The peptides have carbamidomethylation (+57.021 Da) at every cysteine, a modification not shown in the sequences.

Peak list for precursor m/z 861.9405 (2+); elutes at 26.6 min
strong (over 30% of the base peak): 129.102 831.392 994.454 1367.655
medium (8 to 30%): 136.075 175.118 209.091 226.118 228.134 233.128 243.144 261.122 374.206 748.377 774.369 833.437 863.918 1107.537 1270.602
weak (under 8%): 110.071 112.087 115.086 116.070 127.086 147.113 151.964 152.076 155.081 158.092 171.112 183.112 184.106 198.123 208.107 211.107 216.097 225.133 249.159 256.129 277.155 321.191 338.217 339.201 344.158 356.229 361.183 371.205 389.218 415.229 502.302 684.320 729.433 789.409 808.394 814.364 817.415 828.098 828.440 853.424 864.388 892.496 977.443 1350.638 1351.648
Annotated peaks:
175.118: y1+
361.183: y3+
774.369: y7+
831.392: y8+
994.454: y9+
1107.537: y10+
1270.602: y11+
1367.655: y12+
748.377: y13++
228.134: b2+
356.229: b3+
729.433: b6+
892.496: b7+
158.092: y1-NH3+
344.158: y3-NH3+
814.364: y8-NH3+
1350.638: y12-NH3+
211.107: b2-NH3+
338.217: b3-H2O+
339.201: b3-NH3+
853.424: precursor-NH3++
127.086: int GP-CO
155.081: int GP
216.097: int SQ
233.128: int PY-CO
243.144: int NK
249.159: int YI-CO
256.129: int GPT
261.122: int PY
277.155: int YI
374.206: int PYI
389.218: int KPY
502.302: int KPYI
112.087: imm(R-NH3)
136.075: imm(Y)
1351.648: y12-NH3+ isotope
Shortlist:
1) LNKPYIYGPTSQGER | very strong, 99%
Mods: none
Precursor mass error: -4.2 ppm
Matched intensity: 60%
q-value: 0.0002
From protein: General transcription and DNA repair factor IIH helicase/translocase subunit XPB (ERCC3, P19447)
Location: 575-589
Measured neutral mass: 1721.866 Da
Residues the ladder does not order: L1-N2, P9-Q12, G13-E14

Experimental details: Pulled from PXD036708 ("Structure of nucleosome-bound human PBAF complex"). The specimen is from Homo sapiens. Experimental condition: strain: Expi293F; material: purified recombinant PBAF complex bound to acetylated nucleosome; treatment: DSS cross-linking with ADP-BeF3. Digest: trypsin. Setup: Q Exactive, HCD.